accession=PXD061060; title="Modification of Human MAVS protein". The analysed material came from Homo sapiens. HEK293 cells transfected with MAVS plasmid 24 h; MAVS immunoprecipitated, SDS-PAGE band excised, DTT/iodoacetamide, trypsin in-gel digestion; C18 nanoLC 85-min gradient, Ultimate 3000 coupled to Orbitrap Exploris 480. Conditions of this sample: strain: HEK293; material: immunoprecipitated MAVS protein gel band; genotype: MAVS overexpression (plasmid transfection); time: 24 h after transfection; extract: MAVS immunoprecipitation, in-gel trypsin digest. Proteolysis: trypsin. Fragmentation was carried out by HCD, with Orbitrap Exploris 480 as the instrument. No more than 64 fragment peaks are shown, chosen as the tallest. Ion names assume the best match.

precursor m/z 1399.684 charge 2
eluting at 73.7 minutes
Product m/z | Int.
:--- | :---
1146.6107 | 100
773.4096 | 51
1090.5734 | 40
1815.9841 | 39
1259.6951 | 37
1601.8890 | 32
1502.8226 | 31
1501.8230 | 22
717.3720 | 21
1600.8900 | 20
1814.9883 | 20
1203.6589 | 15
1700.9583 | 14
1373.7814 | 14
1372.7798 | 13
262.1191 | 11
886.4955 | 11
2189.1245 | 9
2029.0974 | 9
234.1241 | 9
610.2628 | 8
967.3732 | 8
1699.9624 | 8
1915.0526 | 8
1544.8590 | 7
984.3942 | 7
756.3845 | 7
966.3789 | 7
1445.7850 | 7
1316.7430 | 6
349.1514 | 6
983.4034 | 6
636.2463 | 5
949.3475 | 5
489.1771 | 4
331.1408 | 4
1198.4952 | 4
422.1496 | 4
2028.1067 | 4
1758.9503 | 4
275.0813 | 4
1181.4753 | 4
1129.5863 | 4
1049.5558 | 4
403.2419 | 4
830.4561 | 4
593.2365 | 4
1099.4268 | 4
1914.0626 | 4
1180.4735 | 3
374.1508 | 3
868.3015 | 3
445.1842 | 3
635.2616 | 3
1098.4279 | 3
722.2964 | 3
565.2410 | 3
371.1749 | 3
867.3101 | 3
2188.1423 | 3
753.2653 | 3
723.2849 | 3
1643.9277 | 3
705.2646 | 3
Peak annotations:
* 717.37 = y_6
* 830.46 = y_7 +L
* 1090.57 = y_9 +PY
* 1203.66 = y_10 +L
* 1316.74 = y_11 +I
* 1502.82 = y_12 +E[Carbamidomethyl]
* 1601.89 = y_13 +V
* 1700.96 = y_14 +V
* 1815.98 = y_15 +D
* 1915.05 = y_16 +V
* 2029.10 = y_17 +N
* 2189.12 = y_18 +C[Carbamidomethyl]
* 262.12 = b_2 +NF
* 349.15 = b_3 +S
* 610.26 = b_5 +NF
* 983.40 = b_8 +C[Carbamidomethyl]NV
* 1098.43 = b_9 +D
* 331.14 = b_3-H2O
* 445.18 = b_4-H2O
* 593.24 = b_5-NH3
* 753.27 = b_6-NH3
* 867.31 = b_7-NH3
* 966.38 = b_8-NH3
* 1180.47 = b_10-NH3
* 234.12 = a_2
* 275.08 = internal-C[Carbamidomethyl]N
* 371.17 = internal-LPC[Carbamidomethyl]
* 374.15 = internal-C[Carbamidomethyl]NV
* 422.15 = internal-NFC[Carbamidomethyl]
* 489.18 = internal-C[Carbamidomethyl]NVD
* 1099.43 = b_9 M+1
* 1181.48 = b_10-NH3 M+1
Assignment: NFSNFC[Carbamidomethyl]NVDVVE[Carbamidomethyl]ILPYLPC[Carbamidomethyl]LTAR 0.70